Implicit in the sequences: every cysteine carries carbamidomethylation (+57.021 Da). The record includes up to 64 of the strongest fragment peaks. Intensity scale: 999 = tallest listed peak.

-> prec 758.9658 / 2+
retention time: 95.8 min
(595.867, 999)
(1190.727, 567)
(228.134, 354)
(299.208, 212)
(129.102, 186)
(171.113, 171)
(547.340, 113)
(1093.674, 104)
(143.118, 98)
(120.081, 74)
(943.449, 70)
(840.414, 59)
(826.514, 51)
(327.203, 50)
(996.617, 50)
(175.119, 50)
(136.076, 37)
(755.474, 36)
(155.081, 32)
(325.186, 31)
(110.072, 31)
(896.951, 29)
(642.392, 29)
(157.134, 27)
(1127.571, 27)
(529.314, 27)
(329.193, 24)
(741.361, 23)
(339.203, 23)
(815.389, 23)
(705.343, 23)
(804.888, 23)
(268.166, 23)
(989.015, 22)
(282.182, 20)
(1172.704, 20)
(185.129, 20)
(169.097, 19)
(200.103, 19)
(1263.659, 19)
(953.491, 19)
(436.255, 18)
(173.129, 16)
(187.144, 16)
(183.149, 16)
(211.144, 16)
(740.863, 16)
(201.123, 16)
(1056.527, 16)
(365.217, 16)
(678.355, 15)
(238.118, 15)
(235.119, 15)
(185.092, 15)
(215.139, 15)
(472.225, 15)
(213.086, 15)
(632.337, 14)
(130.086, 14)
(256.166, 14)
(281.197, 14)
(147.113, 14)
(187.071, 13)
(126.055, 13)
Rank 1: AVGVPPGLALLTVGPR - 99%
Modified residues: none
Molecular formula: C70H121N19O18
Monoisotopic mass: 1515.9137 Da
Error: +2.2 ppm
Share of listed intensity explained: 76%
Bond coverage: 11 of 15
Residues whose order the peaks leave open: A1-V2, G7-L8, T12-V13, G14-P15
Labelled peaks:
- y12 2+, 595.867
- y12, 1190.727
- b3, 228.134
- a4, 299.208
- b2, 171.113
- y11 2+, 547.340
- y11, 1093.674
- a2, 143.118
- y8, 826.514
- b4, 327.203
- y10, 996.617
- y1, 175.119
- y7, 755.474
- int(PG), 155.081
- y6, 642.392
- int(LA-CO), 157.134
- y5, 529.314
- y3, 329.193
- int(PGLA), 339.203
- int(PGL), 268.166
- int(LA), 185.129
- int(PPGLA), 436.255
- int(TV-CO), 173.129
- int(LT-CO), 187.144
- int(TV), 201.123
- int(PPGL), 365.217
- int(LT), 215.139
- int(VGV), 256.166

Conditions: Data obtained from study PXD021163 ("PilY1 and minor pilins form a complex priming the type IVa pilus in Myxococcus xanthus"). Biological source: Myxococcus xanthus DK 1622. Conditions of this sample: strain: DK1622 derivative. The digestion used trypsin. The spectra were recorded on Q Exactive.